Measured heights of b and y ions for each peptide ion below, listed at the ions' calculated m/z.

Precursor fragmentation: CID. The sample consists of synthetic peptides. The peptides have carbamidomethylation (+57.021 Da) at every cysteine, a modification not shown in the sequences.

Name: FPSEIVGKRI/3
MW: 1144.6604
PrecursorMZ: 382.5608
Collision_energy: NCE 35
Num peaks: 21
132.102 1 y1
237.163 1 y4²⁺
245.128 5 b2
286.698 1 y5²⁺
288.203 1 y2
332.160 1 b3
343.240 6 y6²⁺
407.761 1 y7²⁺
416.298 1 y3
451.277 58 y8²⁺
461.203 1 b4
473.319 5 y4
499.803 100 y9²⁺
507.790 1 b9²⁺
572.388 1 y5
574.287 3 b5
673.356 1 b6
685.472 1 y6
814.515 1 y7
858.472 1 b8
901.547 1 y8

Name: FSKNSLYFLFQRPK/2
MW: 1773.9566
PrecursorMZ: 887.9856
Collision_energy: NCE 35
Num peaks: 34
363.203 3 b3
400.267 19 y3
420.716 1 b7²⁺
468.277 2 y7²⁺
477.246 14 b4
494.250 2 b8²⁺
528.325 22 y4
549.808 2 y8²⁺
564.278 6 b5
606.350 7 y9²⁺
624.327 5 b10²⁺
649.866 9 y10²⁺
675.394 83 y5
677.362 30 b6
688.356 23 b11²⁺
706.888 25 y11²⁺
766.406 18 b12²⁺
770.935 63 y12²⁺
788.478 57 y6
814.451 30 y13²⁺
814.933 30 b13²⁺
840.425 31 b7
935.546 84 y7
987.493 18 b8
1098.609 100 y8
1100.578 50 b9
1211.693 28 y9
1247.646 12 b10
1298.726 37 y10
1375.704 10 b11
1412.769 32 y11
1531.806 22 b12
1540.863 1 y12
1628.858 1 b13

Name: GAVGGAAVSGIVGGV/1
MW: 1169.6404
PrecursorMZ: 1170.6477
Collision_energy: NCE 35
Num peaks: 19
413.214 1 b6
444.282 1 y5
484.251 6 b7
501.303 2 y6
583.320 14 b8
588.335 9 y7
670.352 15 b9
687.404 9 y8
727.373 8 b10
758.441 7 y9
829.478 2 y10
840.457 78 b11
886.499 1 y11
939.526 100 b12
943.521 15 y12
996.547 43 b13
1042.589 9 y13
1053.569 50 b14
1113.626 1 y14

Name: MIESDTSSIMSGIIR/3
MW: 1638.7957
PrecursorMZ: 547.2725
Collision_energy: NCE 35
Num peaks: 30
175.119 9 y1
201.147 4 y3²⁺
245.132 14 b2
273.174 9 y5²⁺
288.203 19 y2
338.694 45 y6²⁺
374.174 7 b3
395.236 12 y7²⁺
401.287 24 y3
438.752 7 y8²⁺
458.309 80 y4
461.206 5 b4
532.792 13 y10²⁺
576.233 5 b5
590.306 4 y11²⁺
633.822 9 y12²⁺
676.381 100 y6
677.281 40 b6
698.343 47 y13²⁺
764.313 3 b7
789.465 5 y7
851.345 6 b8
876.497 2 y8
963.529 1 y9
964.429 13 b9
1064.577 1 y10
1095.470 1 b10
1182.502 1 b11
1239.523 1 b12
1266.636 1 y12

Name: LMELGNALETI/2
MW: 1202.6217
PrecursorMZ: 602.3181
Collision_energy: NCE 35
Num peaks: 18
233.150 60 y2
245.132 28 b2
362.192 26 y3
374.174 59 b3
475.276 56 y4
487.258 54 b4
544.280 22 b5
546.313 100 y5
658.323 53 b6
660.356 13 y6
717.378 38 y7
729.360 66 b7
830.462 61 y8
842.444 43 b8
959.504 17 y9
971.487 88 b9
1072.534 63 b10
1090.545 4 y10

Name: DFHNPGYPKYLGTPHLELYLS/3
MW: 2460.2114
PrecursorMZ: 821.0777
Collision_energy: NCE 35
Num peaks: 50
257.606 1 b4²⁺
263.103 1 b2
382.197 5 y3
400.162 8 b3
416.175 1 b7²⁺
486.263 2 y8²⁺
495.281 1 y4
514.204 16 b4
528.749 2 b9²⁺
536.787 1 y9²⁺
565.298 1 y10²⁺
610.280 5 b10²⁺
611.257 2 b5
621.840 1 y11²⁺
624.324 1 y5
666.822 12 b11²⁺
668.279 6 b6
703.372 6 y12²⁺
737.408 8 y6
745.857 7 b13²⁺
767.419 2 y13²⁺
794.383 5 b14²⁺
815.946 1 y14²⁺
831.342 28 b7
862.913 5 b15²⁺
874.467 1 y7
897.477 2 y15²⁺
919.455 10 b16²⁺
925.988 2 y16²⁺
928.395 2 b8
971.520 10 y8
974.514 29 y17²⁺
983.976 22 b17²⁺
1031.536 18 y18²⁺
1040.518 43 b18²⁺
1056.490 3 b9
1072.567 2 y9
1100.065 3 y19²⁺
1122.050 100 b19²⁺
1129.589 7 y10
1173.599 1 y20²⁺
1178.592 26 b20²⁺
1219.553 1 b10
1242.673 2 y11
1332.637 1 b11
1389.659 1 b12
1405.736 2 y12
1490.706 1 b13
1533.831 1 y13
1630.884 1 y14

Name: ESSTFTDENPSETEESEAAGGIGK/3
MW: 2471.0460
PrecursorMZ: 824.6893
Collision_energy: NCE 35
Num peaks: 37
251.653 1 y6²⁺
287.171 1 y7²⁺
304.114 1 b3
317.218 10 y3
351.693 2 y8²⁺
374.240 20 y4
395.209 2 y9²⁺
405.162 2 b4
431.261 76 y5
459.730 3 y10²⁺
502.298 62 y6
524.251 4 y11²⁺
552.230 4 b5
573.336 74 y7
574.775 31 y12²⁺
639.296 6 y13²⁺
702.378 43 y8
731.339 54 y15²⁺
768.305 8 b7
788.360 40 y16²⁺
789.410 86 y9
852.882 4 y17²⁺
897.347 4 b8
910.395 4 y18²⁺
918.453 100 y10
960.919 5 y19²⁺
1011.390 10 b9
1047.495 25 y11
1108.443 4 b10
1128.493 6 y22²⁺
1148.543 27 y12
1172.009 1 y23²⁺
1195.475 4 b11
1277.586 4 y13
1324.518 13 b12
1364.618 1 y14
1554.608 3 b14

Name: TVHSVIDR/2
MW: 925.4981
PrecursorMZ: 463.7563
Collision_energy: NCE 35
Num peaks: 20
175.119 4 y1
201.123 2 b2
213.111 1 b4²⁺
251.653 1 y4²⁺
262.645 1 b5²⁺
290.146 1 y2
295.169 1 y5²⁺
338.182 11 b3
363.698 100 y6²⁺
376.701 1 b7²⁺
403.230 6 y3
413.233 2 y7²⁺
425.214 2 b4
502.298 8 y4
524.283 2 b5
589.330 32 y5
637.367 1 b6
726.389 18 y6
752.394 3 b7
825.458 1 y7

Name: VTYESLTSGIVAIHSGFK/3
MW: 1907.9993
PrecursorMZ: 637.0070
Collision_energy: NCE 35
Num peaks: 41
201.123 3 b2
288.150 1 y5²⁺
294.181 1 y2
344.692 1 y6²⁺
351.203 1 y3
364.187 1 b3
380.211 1 y7²⁺
429.745 2 y8²⁺
438.235 1 y4
486.287 1 y9²⁺
493.229 2 b4
514.798 3 y10²⁺
558.314 7 y11²⁺
575.294 2 y5
580.261 1 b5
608.838 12 y12²⁺
665.380 5 y13²⁺
688.378 2 y6
693.345 1 b6
708.896 25 y14²⁺
736.393 1 b14²⁺
759.415 2 y7
773.417 20 y15²⁺
779.909 1 b15²⁺
794.393 1 b7
808.420 1 b16²⁺
854.949 100 y16²⁺
858.483 2 y8
881.425 1 b8
881.954 1 b17²⁺
905.473 14 y17²⁺
938.447 1 b9
971.567 1 y9
1028.589 1 y10
1051.531 1 b10
1115.621 1 y11
1150.599 1 b11
1216.668 1 y12
1221.636 1 b12
1334.720 1 b13
1416.785 1 y14